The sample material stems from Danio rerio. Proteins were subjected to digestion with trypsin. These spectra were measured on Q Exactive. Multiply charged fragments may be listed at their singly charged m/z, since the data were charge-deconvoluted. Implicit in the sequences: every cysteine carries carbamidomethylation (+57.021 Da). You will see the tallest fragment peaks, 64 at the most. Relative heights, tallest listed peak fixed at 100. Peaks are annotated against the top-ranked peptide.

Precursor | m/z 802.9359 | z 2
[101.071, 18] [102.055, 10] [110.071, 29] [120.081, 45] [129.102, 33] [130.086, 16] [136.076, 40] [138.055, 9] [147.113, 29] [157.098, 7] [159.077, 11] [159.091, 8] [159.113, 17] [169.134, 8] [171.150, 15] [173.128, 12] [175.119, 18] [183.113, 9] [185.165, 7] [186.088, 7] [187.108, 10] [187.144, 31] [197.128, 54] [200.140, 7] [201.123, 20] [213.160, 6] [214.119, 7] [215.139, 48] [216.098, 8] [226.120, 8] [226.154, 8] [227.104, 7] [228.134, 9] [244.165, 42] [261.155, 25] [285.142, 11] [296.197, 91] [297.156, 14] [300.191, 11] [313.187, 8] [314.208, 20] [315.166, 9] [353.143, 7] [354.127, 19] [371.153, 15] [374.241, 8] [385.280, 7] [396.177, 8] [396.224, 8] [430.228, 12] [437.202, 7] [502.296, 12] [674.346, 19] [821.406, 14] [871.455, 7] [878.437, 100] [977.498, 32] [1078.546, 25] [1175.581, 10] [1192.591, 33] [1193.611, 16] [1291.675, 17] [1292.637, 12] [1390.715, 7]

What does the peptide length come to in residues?
It has 15 residues.

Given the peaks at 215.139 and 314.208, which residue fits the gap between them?
The match is valine (V): gap 99.069, residue mass 99.068.

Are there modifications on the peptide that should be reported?
Negative.

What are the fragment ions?
y1: 147.113
y2: 261.155
y3: 374.241
y4: 502.296
y6: 674.346
y7: 821.406
y8: 878.437
y9: 977.498
y10: 1078.546
y11: 1192.591
y12: 1291.675
y13: 1390.715
b2: 215.139
b3: 314.208
y1-H2O: 129.102
y1-NH3: 130.086
y11-NH3: 1175.581
b2-H2O: 197.128
b3-H2O: 296.197
a2: 187.144
VG internal: 157.098
TV-CO internal: 173.128
TV-H2O internal: 183.113
IN-CO internal: 200.140
TV internal: 201.123
VN internal: 214.119
NT internal: 216.098
IN internal: 228.134
VNT-H2O internal: 297.156
TVV internal: 300.191
VVN internal: 313.187
VNT internal: 315.166
imm. Q: 101.071
imm. F: 120.081

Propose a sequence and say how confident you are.
LTVVNTVGFGDQINK, 99%

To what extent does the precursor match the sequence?
The computed m/z is 802.9358; the error is therefore +0.2 ppm.

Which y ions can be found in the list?
y1, y2, y3, y4, y6, y7, y8, y9, y10, y11, y12 and y13.

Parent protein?
Septin (septin6, A0A8M2BKJ6), residues 102 to 116.